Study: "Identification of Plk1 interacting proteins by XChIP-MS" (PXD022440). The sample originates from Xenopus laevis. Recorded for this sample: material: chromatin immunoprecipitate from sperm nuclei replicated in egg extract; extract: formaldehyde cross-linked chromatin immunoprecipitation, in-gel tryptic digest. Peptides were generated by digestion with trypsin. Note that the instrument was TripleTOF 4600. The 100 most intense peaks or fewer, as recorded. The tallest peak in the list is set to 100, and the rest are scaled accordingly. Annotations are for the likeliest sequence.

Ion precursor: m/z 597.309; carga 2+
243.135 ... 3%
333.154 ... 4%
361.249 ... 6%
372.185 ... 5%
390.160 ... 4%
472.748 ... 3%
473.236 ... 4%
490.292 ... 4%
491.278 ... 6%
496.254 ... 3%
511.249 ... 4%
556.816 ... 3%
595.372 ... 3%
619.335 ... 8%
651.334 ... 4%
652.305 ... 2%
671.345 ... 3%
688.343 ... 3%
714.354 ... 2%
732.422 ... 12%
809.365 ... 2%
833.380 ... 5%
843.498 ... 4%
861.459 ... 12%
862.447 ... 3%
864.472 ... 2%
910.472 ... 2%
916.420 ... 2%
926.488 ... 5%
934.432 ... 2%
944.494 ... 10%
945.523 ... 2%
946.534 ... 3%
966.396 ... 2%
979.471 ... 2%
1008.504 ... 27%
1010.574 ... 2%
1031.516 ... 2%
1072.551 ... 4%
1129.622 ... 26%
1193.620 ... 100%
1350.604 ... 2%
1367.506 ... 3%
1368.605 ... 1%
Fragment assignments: 1193.620 precursor | 1008.504 y8 | 732.422 y6 | 861.459 y7 | 619.335 y5 | 361.249 y3 | 833.380 b7 | 490.292 y4 | 916.420 b8-18 | 934.432 b8
Suggested sequence: GKM(+15.99)ELEETIK
Confidence: secure, 99%
Modified residues: oxidation on M3
Molecular formula: C50H88N12O19S
Calculated monoisotopic mass: 1192.6009 Da
Explained intensity: 58%
Protein match: NADH dehydrogenase [ubiquinone] 1 alpha subcomplex subunit 6 (ndufa6.S, Q5HZN3)
Residues: 85-94
Organism: Xenopus laevis
Measured neutral mass: 1192.603 Da
Residues whose order the peaks leave open: G1-K2, I9-K10